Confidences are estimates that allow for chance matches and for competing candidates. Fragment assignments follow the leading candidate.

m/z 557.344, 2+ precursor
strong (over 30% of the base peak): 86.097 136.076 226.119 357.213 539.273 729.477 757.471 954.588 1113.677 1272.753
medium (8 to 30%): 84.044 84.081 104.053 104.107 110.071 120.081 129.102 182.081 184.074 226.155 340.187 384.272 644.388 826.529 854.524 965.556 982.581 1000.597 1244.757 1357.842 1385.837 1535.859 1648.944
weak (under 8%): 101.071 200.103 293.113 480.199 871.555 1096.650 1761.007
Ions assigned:
  357.213 y3 +PQI
  384.272 b3 +RVK
  644.388 b5 +PY
  757.471 b6 +L
  854.524 b7 +P
  982.581 b8 +Q
  340.187 y3-NH3
  965.556 b8-NH3
  729.477 a6
  826.529 a7
  954.588 a8
  1113.677 p
  84.044 immonium Q-NH3
  84.081 immonium K-NH3
  86.097 immonium L/I
  101.071 immonium Q
  136.076 immonium Y
Putative peptide: RVKPYLPQI 99%
Modifications: none; Matched intensity: 60%; Bond coverage: 5 of 8; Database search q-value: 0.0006; Protein's organism: Homo sapiens; Observed mass: 1112.673 Da; Residues whose order the peaks leave open: R1-K3, P4-Y5

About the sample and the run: Species listed for the study: Homo sapiens and Human immunodeficiency virus 1. Sample conditions: strain: CD4.221-C*12:02; material: B lymphoblastoid cells; treatment: HIV-1 NL4-3 PolV472A infection; genotype: virus Pol V472A mutant; time: 3 days post infection; extract: HLA class I peptides (W6/32 immunoprecipitation); fraction: odd fraction pool. Enzyme: none (no digestion step). Acquisition instrument: Q Exactive HF.